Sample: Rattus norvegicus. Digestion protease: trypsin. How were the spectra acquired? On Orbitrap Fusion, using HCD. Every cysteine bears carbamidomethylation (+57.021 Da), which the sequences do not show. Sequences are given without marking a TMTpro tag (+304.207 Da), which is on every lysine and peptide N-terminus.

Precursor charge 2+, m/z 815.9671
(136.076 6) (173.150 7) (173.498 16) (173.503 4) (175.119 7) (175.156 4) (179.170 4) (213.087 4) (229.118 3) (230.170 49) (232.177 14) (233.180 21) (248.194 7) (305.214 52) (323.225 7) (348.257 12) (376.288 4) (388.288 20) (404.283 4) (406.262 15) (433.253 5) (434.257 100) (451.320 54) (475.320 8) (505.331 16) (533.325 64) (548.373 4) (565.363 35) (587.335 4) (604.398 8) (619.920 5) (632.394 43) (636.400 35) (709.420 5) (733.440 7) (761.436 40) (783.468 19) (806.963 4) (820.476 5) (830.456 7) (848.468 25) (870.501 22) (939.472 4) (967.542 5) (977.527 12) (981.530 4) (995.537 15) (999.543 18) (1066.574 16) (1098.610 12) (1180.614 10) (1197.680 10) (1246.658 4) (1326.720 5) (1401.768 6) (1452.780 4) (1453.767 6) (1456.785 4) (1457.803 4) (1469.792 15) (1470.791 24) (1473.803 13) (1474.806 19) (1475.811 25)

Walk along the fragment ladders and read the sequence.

Precursor neutral mass is 1629.920 Da (m/z 815.9671, charge state 2+).

Stepping through the y ions from the C-terminus, beginning from water plus a proton (19.018):
y1 451.320: +432.302 = K(+304.21)
y2 565.363: +114.043 = N
y3 636.400: +71.037 = A
y4 783.468: +147.068 = F
y5 870.501: +87.033 = S
y6 999.543: +129.042 = E
y7 1098.610: +99.067 = V
y8 1197.680: +99.070 = V
What remains between the final y ion and the whole peptide (MH+)? 433.25 = E with the terminal +304.21

b ions in order from the N-terminus, measured from a proton (1.007):
b1 434.257: +433.250 = E with the terminal +304.21
b2 533.325: +99.068 = V
b3 632.394: +99.069 = V
b4 761.436: +129.042 = E
b5 848.468: +87.032 = S
b6 995.537: +147.069 = F
b7 1066.574: +71.037 = A
b8 1180.614: +114.040 = N
Last b ion to whole peptide (MH+, less water): 432.30 = K(+304.21)

The peptide in the match is EVVESFANK, at 1629.922 Da by calculation.

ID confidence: 99%
Peak assignments: 434.257 b1; 533.325 b2; 451.320 y1; 305.214 cleaved tag; 632.394 b3; 761.436 b4; 636.400 y3; 565.363 y2; 848.468 b5; 870.501 y5; 783.468 y4; 999.543 y6; 1066.574 b7; 505.331 a2; 406.262 a1; 995.537 b6; 1098.610 y7; 977.527 b6-H2O; 1180.614 b8; 1197.680 y8; 604.398 a3; 830.456 b5-H2O; 733.440 a4; 820.476 a5; 967.542 a6; 806.963 prec-H2O++; 981.530 y6-H2O; 229.118 VE internal